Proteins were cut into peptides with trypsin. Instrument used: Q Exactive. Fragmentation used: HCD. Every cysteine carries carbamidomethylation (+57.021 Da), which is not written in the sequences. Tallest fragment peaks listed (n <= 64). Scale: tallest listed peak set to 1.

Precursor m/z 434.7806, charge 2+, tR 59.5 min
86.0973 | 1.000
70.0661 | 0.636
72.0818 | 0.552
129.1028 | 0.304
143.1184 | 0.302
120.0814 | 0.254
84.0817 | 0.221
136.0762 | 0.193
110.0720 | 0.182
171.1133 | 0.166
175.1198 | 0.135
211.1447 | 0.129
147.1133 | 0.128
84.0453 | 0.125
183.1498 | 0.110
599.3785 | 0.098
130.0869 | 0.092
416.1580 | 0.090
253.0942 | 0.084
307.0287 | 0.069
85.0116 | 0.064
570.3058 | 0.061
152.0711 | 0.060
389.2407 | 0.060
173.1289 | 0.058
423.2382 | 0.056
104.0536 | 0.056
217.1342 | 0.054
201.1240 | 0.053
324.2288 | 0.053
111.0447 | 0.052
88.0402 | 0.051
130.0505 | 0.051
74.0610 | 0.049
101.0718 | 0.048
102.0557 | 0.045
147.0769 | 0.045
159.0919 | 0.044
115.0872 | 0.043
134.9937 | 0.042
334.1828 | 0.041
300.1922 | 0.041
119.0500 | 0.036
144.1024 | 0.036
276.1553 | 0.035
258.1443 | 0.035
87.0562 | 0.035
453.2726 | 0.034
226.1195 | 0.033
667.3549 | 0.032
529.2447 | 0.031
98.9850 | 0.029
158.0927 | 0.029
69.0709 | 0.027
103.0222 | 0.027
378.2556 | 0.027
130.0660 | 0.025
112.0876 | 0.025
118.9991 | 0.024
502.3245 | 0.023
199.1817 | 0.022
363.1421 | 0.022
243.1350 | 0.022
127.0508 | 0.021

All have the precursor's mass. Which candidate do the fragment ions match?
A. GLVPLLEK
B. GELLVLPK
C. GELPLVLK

Select A (GLVPLLEK). Matched b and y ions: 7 for A, 1 for B and 1 for C.

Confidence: 0.99
Matched peaks: L/I immonium 86.10, P immonium 70.07, V immonium 72.08, y1-H2O 129.10, a2 143.12, K-NH3 immonium 84.08, b2 171.11, PL internal 211.14, y1 147.11, E-H2O immonium 84.05, PL-CO internal 183.15, y5 599.38, y1-NH3 130.09, y3 389.24, PLL internal 324.23, E immonium 102.06, y5++ 300.19, y2 276.16, y2-H2O 258.14, PLLE internal 453.27, y4 502.32, LE internal 243.14